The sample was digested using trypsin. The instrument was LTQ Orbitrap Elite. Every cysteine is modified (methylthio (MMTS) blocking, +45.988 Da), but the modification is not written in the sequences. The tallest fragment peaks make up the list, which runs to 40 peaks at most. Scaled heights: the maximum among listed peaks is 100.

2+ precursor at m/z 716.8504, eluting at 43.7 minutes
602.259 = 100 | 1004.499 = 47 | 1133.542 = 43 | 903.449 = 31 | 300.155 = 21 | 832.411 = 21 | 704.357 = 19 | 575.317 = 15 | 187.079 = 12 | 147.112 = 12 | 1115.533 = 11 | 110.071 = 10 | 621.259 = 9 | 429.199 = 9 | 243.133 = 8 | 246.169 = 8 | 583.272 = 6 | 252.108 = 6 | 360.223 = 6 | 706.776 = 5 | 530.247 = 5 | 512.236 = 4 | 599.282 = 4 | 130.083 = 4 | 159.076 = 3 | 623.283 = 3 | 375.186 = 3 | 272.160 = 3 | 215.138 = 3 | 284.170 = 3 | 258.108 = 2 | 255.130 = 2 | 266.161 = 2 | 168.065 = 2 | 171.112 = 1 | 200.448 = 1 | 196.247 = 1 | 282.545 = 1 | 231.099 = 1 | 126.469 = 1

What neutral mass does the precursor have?
With 1.00728 as the proton mass, (m/z − 1.00728) × 2 = 1431.686 Da.

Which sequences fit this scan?
DAIETAQESQNVK
Estimated confidence: very high

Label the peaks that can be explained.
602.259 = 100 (?) | 1004.499 = 47 (y9) | 1133.542 = 43 (y10) | 903.449 = 31 (y8) | 300.155 = 21 (b3) | 832.411 = 21 (y7) | 704.357 = 19 (y6) | 575.317 = 15 (y5) | 187.079 = 12 (?) | 147.112 = 12 (y1) | 1115.533 = 11 (y10-H2O) | 110.071 = 10 (?) | 621.259 = 9 (?) | 429.199 = 9 (b4) | 243.133 = 8 (int(IE)) | 246.169 = 8 (?) | 583.272 = 6 (b6-H2O) | 252.108 = 6 (?) | 360.223 = 6 (y3) | 706.776 = 5 (?) | 530.247 = 5 (b5) | 512.236 = 4 (b5-H2O) | 599.282 = 4 (?) | 130.083 = 4 (?) | 159.076 = 3 (a2) | 623.283 = 3 (?) | 375.186 = 3 (?) | 272.160 = 3 (a3) | 215.138 = 3 (int(IE-CO)) | 284.170 = 3 (?) | 258.108 = 2 (int(QE)) | 255.130 = 2 (?) | 266.161 = 2 (?) | 168.065 = 2 (?) | 171.112 = 1 (?) | 200.448 = 1 (?) | 196.247 = 1 (?) | 282.545 = 1 (?) | 231.099 = 1 (int(ET)) | 126.469 = 1 (?)

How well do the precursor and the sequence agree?
Since the calculated m/z is 716.8494, the error works out to +1.5 ppm.